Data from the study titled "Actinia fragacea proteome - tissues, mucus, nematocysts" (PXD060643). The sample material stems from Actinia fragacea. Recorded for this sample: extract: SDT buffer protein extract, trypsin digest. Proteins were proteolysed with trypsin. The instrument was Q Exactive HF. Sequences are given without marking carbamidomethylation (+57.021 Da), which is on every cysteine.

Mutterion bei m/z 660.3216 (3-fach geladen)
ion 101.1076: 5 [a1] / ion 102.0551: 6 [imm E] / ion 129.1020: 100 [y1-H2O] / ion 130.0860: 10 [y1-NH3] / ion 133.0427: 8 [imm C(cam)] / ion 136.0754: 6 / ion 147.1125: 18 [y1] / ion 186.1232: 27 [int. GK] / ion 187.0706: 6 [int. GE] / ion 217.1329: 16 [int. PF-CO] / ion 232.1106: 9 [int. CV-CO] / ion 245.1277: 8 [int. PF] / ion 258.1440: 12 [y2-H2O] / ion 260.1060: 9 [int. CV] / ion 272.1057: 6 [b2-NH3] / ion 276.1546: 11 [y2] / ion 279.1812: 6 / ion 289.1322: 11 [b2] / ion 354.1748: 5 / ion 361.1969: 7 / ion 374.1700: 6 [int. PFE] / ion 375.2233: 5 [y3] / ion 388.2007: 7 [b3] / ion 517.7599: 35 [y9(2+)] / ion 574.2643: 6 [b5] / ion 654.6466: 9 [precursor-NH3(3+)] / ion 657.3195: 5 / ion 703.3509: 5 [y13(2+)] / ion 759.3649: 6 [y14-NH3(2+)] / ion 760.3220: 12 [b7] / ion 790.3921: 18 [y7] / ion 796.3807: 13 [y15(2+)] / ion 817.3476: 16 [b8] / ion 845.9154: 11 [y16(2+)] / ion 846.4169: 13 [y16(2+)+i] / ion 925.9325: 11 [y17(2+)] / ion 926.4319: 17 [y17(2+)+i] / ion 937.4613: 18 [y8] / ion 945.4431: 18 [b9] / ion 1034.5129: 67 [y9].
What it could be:
1. KCVGEGEGKPFEGTQVEK (99%)
Modifications: only the fixed ones
Molecular formula: C84H135N23O30S
Precursor error: -1.8 ppm
Explained intensity: 95%
Bonds covered: 12 of 17
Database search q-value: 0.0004
Precursor neutral mass: 1977.943 Da
Residues whose order the peaks leave open: G4-E5, G6-E7, E12-Q15